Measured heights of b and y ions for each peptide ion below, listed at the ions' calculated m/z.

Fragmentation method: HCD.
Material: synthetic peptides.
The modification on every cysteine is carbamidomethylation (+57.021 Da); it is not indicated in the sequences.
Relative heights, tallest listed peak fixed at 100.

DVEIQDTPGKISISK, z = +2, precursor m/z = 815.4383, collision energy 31
344.145,100.0(b3) 829.514,59.8(y8) 215.103,55.7(b2) 1173.647,33.6(y11) 1045.589,33.5(y10)
930.562,25.5(y9) 643.869,24.8(y12^2) 234.145,24.6(y2) 434.261,17.6(y4) 457.229,17.3(b4)
708.391,16.7(y13^2) 1286.731,11.4(y12) 587.327,11.1(y11^2) 147.113,8.6(y1) 547.345,8.2(y5)
801.362,5.6(b7) 347.229,4.6(y3) 1196.616,4.4(b11) 1415.774,4.2(y13) 732.461,4.1(y7)
757.925,3.5(y14^2) 585.288,3.4(b5) 700.315,2.8(b6) 1396.732,2.6(b13) 675.440,2.1(y6)
1283.648,2.1(b12) 465.785,2.0(y9^2) 415.261,1.7(y8^2) 1483.764,1.3(b14) 523.298,1.2(y10^2)
742.386,1.2(b14^2) 642.328,0.9(b12^2) 1083.532,0.8(b10)

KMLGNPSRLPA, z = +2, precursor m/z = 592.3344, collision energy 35
924.526,100.0(y9) 640.378,90.3(y6) 811.442,80.7(y8) 1055.567,52.9(y10) 187.108,37.4(y2)
754.421,19.3(y7) 260.143,16.2(b2) 373.227,15.6(b3) 442.742,12.7(b8^2) 499.284,7.8(b9^2)
543.325,6.2(y5) 430.248,5.8(b4) 544.291,5.8(b5) 300.192,4.5(y3) 884.477,4.1(b8)
320.692,3.9(y6^2) 456.293,3.9(y4) 997.561,3.3(b9) 547.811,2.0(b10^2) 728.376,1.3(b7)
377.714,0.8(y7^2)

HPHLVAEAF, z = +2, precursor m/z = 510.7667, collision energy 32
166.086,100.0(y1) 237.123,34.9(y2) 392.709,29.9(b7^2) 784.410,27.9(b7) 328.187,27.3(b6^2)
235.119,27.1(b2) 584.330,21.3(b5) 655.367,19.3(b6) 485.262,18.1(b4) 855.447,16.2(b8)
292.669,14.9(b5^2) 372.178,8.9(b3) 428.227,6.2(b8^2) 243.135,5.8(b4^2) 366.166,1.3(y3)
437.203,1.2(y4)

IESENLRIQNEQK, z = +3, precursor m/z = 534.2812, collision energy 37
679.855,100.0(y11^2) 744.376,66.5(y12^2) 243.134,52.8(b2) 147.113,38.6(y1) 275.171,30.8(y2)
571.817,17.8(y9^2) 518.257,16.0(y4) 842.437,13.9(b7) 915.501,10.8(y7) 759.400,9.4(y6)
636.339,8.0(y10^2) 1142.628,7.9(y9) 404.214,6.9(y3) 646.315,6.2(y5) 514.796,6.0(y8^2)
1028.585,4.8(y8) 727.865,1.3(b12^2)

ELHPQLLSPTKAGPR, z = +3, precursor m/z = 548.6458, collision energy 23
632.872,100.0(y12^2) 380.193,32.6(b3) 363.716,17.4(y7^2) 701.402,9.8(y13^2) 813.458,8.2(y8)
726.426,8.0(y7) 407.233,7.2(y8^2) 400.230,6.8(y4) 918.504,5.7(b8) 831.472,4.1(b7)
718.388,4.0(b6) 329.193,3.4(y3) 528.325,3.1(y5) 584.346,2.9(y11^2) 629.373,1.8(y6)
416.240,1.7(b7^2) 459.756,1.6(b8^2) 243.134,1.5(b2) 658.372,1.4(b12^2) 926.542,1.0(y9)

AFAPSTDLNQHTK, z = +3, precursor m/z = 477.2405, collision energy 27
570.786,100.0(y10^2) 606.304,60.8(y11^2) 219.113,47.0(b2) 1043.512,11.8(y9) 522.259,10.5(y9^2)
290.150,9.3(b3) 956.480,8.5(y8) 627.321,5.8(y5) 855.432,5.5(y7) 740.405,5.0(y6)
248.160,5.0(y2) 478.743,4.1(y8^2) 385.219,2.9(y3) 679.839,2.2(y12^2) 370.706,2.2(y6^2)
147.113,1.9(y1) 1140.564,1.6(y10) 428.220,0.6(y7^2) 1045.495,0.5(b10) 690.309,0.4(b7)
575.282,0.3(b6)